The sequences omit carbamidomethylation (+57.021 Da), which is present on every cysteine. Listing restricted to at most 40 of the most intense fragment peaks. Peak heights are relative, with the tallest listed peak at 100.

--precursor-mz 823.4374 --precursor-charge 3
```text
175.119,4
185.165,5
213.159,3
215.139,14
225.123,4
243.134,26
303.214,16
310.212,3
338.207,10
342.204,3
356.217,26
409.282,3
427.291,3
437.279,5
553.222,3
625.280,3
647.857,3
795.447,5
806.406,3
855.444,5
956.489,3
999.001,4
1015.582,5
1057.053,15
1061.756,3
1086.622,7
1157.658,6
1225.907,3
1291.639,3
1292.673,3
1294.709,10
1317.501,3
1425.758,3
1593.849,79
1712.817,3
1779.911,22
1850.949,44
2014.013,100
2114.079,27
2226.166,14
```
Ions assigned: [(175.119, "y_1"), (185.165, "int(LV-28)"), (213.159, "int(LV)"), (215.139, "a_2"), (225.123, "b_2-18"), (243.134, "b_2"), (303.214, "y_2"), (338.207, "b_3-18"), (342.204, "int(LLD)"), (356.217, "b_3"), (437.279, "b_4-18"), (647.857, "y_12^2"), (999.001, "y_19-17^2"), (1015.582, "y_9"), (1057.053, "y_20^2"), (1086.622, "y_10"), (1157.658, "y_11"), (1294.709, "y_12"), (1425.758, "y_13"), (1593.849, "y_15"), (1779.911, "y_17"), (1850.949, "y_18"), (2014.013, "y_19"), (2226.166, "y_21")]
Possible sequences:
- ELLVYAADPAMHAASGNLLLDKR - 99%
Formula: C109H178N30O33S; Precursor error: +0.4 ppm; Explained intensity: 85%; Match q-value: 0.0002; Measured neutral mass: 2467.290 Da

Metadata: Affinity-purification mass spectrometry was used to map physical interactions between 26 SARS-CoV-2 proteins, used as baits, and human host proteins in cultured human cells, to find druggable host factors. Proteolysis was carried out with trypsin. Instrument for these spectra: Q Exactive Plus.